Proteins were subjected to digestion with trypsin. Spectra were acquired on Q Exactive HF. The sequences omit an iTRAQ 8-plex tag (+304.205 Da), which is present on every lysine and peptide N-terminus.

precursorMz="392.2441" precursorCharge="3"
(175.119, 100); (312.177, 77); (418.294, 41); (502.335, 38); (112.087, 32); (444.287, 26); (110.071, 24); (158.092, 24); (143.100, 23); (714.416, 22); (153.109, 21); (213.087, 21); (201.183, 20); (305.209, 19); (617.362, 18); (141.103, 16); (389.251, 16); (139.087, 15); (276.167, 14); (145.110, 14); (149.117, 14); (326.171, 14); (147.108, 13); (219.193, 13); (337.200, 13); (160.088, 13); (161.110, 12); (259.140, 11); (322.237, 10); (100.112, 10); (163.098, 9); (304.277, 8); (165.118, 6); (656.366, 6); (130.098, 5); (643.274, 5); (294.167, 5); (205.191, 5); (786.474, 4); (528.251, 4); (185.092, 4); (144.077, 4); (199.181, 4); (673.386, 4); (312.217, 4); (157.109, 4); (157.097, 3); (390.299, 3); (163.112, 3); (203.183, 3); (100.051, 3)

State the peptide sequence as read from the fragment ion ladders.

Neutral mass 1173.710 Da (precursor m/z 392.2441, 3+).

y series | from C-terminus | start H2O + H+ (19.018):
y1 175.119: +156.101 = R
y2 276.167: +101.048 = T
y3 389.251: +113.084 = L/I
y4 502.335: +113.084 = L/I
y5 617.362: +115.027 = D
y6 714.416: +97.054 = P
Subtracting the last y ion from MH+: 460.30 = R with the terminal +304.21

It matches RPDLLTR, which is 1173.714 Da by calculation. The steps do not tell L from I, so the letters chosen there are not shown by the ladders.

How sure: very strong
Peak identities: {"175.119": "y1", "276.167": "y2", "389.251": "y3", "502.335": "y4", "617.362": "y5", "714.416": "y6", "337.200": "b3^2+", "786.474": "b4", "157.109": "y1-H2O", "158.092": "y1-NH3", "259.140": "y2-NH3", "656.366": "b3-NH3", "326.171": "int PDL", "112.087": "immonium R-NH3"}